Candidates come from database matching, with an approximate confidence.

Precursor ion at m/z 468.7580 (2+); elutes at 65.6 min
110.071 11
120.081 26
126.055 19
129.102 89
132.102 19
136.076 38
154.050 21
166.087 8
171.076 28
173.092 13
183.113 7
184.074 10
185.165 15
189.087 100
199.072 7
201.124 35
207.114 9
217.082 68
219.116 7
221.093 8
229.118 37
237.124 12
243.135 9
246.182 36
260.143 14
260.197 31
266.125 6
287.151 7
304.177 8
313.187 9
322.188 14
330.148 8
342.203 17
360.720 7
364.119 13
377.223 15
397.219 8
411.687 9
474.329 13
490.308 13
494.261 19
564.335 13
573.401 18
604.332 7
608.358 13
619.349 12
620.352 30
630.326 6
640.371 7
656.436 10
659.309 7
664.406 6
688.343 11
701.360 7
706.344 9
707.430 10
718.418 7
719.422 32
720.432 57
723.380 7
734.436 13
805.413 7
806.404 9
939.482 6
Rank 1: SEM[+15.9949]VTIKL (prob. 0.99)
Modifications: oxidation on M3
Molecular formula: C40H73N9O14S
Calculated mass: 935.4998 Da
Precursor error: +1.8 ppm
Matched intensity: 31%
From protein: NFX1-type zinc finger-containing protein 1 (ZNFX1, Q9P2E3)
Protein positions: 1399-1406
Taxon: Homo sapiens
Observed mass: 935.501 Da
What each peak is:
mz,ion
132.102,y1
189.087,a2
199.072,b2-18
217.082,b2
260.197,y2
360.720,y6(2+)
364.119,b3
474.329,y4
573.401,y5
656.436,y6-64
659.309,b6-18
720.432,y6
805.413,b7

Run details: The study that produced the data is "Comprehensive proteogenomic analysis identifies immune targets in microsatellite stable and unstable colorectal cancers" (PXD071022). The sample under study is from Homo sapiens. Sample conditions: material: primary tumor tissue (large intestine); clinical group: colorectal adenocarcinoma; extract: HLA class I peptides (W6/32 immunoprecipitation). No protease step here; the peptides were measured undigested. Instrument for these spectra: Orbitrap Ascend.